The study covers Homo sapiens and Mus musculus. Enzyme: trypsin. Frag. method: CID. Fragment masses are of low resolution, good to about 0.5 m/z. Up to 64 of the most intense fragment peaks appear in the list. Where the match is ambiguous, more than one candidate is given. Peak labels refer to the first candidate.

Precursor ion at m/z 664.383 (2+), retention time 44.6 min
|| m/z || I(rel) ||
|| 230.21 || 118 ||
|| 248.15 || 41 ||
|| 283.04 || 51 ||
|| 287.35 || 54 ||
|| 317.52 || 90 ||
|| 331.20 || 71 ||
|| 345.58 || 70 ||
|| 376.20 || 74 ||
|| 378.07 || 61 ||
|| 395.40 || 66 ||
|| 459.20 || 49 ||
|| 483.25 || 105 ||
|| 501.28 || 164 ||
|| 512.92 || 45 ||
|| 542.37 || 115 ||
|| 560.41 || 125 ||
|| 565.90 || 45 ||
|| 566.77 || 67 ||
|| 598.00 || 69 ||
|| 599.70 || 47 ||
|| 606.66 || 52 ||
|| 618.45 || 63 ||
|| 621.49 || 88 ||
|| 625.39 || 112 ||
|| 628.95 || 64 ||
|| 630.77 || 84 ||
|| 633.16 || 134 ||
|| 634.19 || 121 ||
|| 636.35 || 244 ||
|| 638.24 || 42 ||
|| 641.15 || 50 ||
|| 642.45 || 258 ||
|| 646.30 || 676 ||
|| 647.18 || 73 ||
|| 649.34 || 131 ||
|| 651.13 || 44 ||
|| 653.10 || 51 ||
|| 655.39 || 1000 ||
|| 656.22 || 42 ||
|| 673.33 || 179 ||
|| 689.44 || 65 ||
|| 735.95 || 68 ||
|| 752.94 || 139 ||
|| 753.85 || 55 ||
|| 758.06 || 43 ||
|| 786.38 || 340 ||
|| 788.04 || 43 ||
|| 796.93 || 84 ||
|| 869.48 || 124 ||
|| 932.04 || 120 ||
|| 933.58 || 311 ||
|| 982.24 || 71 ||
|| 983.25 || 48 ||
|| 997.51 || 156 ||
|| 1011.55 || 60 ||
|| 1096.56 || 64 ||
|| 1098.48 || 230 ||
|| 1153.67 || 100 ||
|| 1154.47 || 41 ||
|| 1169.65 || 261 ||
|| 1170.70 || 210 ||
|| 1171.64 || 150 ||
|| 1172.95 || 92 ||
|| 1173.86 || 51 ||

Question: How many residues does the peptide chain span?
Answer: Length: 9 residues.

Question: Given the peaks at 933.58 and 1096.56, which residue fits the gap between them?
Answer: The match is tyrosine (Y): gap 162.98, residue mass 163.06.

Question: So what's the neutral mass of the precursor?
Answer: Multiplying (m/z − 1.00728) by 2 gives a neutral mass of 1326.751 Da.

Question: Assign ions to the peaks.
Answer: b1 = 331.20, y3 = 395.40, b2 = 459.20, y4 or b3-H2O = 542.37, b3 = 560.41, b4 = 673.33, b5 = 786.38, y7 = 869.48, b6 = 933.58, y8 = 997.51, b7 = 1096.56, b8 = 1153.67

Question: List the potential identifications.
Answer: (tmt)-TQTILFYGR
How sure: 0.99